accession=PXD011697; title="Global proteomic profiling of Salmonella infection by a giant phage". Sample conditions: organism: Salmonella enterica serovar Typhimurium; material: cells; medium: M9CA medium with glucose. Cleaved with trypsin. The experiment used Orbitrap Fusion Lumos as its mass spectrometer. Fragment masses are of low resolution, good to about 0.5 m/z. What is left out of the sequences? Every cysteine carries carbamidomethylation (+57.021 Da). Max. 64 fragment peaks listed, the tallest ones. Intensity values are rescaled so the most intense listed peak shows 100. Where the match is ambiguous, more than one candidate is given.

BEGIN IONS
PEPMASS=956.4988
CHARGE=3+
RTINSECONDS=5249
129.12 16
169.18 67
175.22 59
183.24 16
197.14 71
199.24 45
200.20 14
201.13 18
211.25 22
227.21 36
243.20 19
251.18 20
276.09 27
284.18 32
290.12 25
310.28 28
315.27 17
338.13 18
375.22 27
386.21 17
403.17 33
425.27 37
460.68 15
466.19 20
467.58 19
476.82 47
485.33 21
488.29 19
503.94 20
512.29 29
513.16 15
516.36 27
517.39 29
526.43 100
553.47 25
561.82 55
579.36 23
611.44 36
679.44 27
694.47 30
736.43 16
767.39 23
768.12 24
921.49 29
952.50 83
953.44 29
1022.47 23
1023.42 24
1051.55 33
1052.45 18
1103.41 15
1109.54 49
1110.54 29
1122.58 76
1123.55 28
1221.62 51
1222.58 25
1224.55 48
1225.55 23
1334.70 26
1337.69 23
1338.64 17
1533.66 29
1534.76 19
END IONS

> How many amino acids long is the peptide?
26 residues.

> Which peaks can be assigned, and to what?
m/z 175.22: y1
m/z 251.18: b2
m/z 290.12: y2
m/z 310.28: a3
m/z 338.13: b3
m/z 386.21: y3-NH3
m/z 403.17: y3
m/z 466.19: b4
m/z 476.82: b9++
m/z 516.36: y4
m/z 526.43: b10++
m/z 561.82: b11++
m/z 579.36: b5
m/z 611.44: b12++
m/z 679.44: y5
m/z 694.47: b6
m/z 767.39: y13++
m/z 921.49: y7
m/z 952.50: b9
m/z 953.44: b9 iso1
m/z 1022.47: y8
m/z 1051.55: b10
m/z 1052.45: b10 iso1
m/z 1109.54: y9
m/z 1110.54: y9 iso1
m/z 1122.58: b11
m/z 1123.55: b11 iso1
m/z 1221.62: b12
m/z 1222.58: b12 iso1
m/z 1224.55: y10
m/z 1225.55: y10 iso1
m/z 1334.70: b13
m/z 1337.69: y11
m/z 1338.64: y11 iso1
m/z 1533.66: y13
m/z 1534.76: y13 iso1

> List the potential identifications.
1. IHSQLDSGNVAVLPVIDSTNQYLLDR, 99%

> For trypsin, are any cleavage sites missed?
None present.